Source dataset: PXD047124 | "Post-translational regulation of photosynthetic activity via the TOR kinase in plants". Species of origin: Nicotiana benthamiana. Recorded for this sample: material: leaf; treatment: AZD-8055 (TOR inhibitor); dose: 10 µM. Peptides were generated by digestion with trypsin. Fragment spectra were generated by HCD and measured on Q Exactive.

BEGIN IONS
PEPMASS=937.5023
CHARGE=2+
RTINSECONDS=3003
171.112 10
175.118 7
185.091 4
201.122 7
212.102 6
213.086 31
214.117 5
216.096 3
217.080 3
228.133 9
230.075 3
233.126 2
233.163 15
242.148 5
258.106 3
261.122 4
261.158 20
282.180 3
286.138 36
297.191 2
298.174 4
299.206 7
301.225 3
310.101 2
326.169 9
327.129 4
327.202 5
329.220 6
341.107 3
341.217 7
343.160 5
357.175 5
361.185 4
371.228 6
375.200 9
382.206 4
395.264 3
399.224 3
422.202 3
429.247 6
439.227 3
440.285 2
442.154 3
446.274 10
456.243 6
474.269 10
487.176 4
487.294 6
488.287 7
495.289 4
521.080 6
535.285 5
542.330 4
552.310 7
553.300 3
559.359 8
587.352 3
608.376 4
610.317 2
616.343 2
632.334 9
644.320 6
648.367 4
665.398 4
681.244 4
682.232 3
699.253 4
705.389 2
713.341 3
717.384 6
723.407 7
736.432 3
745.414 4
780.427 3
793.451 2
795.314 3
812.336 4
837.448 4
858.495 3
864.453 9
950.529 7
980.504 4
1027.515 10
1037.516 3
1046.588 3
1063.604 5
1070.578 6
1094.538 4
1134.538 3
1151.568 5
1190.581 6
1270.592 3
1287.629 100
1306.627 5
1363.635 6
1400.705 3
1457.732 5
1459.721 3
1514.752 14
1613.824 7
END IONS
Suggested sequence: IFVGGLPYYFTEAQIR
Confidence: 90%
PTMs: none; Calculated monoisotopic mass: 1872.9774 Da; Precursor mass error: +6.7 ppm; Share of listed intensity explained: 41%; Bond coverage: 12 of 15; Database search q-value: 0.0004; Measured neutral mass: 1872.990 Da
Ions assigned: y_10 1287.63; b_2 261.16; a_2 233.16; y_13 1514.75; y_8 1027.52; b_5 474.27; a_5 446.27; y_7 864.45; internal GGL 228.13; a_6 559.36; y_1 175.12; y_14 1613.82; y_9 1190.58; y_4 487.29; y_10^2 644.32; y_6 717.38; y_12 1457.73; internal VGG 214.12; internal VGGL 327.20; internal FVGG 361.19; y_11 1400.71; y_10-17 1270.59; b_6 587.35; y_5 616.34